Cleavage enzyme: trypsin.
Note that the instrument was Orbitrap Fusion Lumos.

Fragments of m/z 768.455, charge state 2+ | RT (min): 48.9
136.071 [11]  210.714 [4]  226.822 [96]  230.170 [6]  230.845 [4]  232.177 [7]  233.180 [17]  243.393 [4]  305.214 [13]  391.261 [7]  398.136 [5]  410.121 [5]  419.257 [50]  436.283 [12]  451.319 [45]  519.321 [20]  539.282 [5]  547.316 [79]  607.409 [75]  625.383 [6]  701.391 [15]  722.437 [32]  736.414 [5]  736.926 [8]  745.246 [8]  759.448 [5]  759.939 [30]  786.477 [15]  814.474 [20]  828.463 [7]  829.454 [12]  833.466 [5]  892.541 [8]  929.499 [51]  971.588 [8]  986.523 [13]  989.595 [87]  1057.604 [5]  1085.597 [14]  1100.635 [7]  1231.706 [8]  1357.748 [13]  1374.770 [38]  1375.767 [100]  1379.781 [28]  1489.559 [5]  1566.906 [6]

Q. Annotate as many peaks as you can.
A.
989.595	y7
547.316	b2
607.409	y3
929.499	b6
419.257	b1
451.319	y1
722.437	y4
759.939	p-NH3(2+)
519.321	a2
814.474	b5
786.477	a5
701.391	b4
1085.597	b8
305.214	whole tag
986.523	b7
892.541	y6
391.261	a1
1100.635	y8-NH3
759.448	p-H2O(2+)
539.282	internal-PGIN(+0.98)GV

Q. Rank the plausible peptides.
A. (+304.21)-NQPGIN(+0.98)GVK(+304.21)
Estimated probability: 99%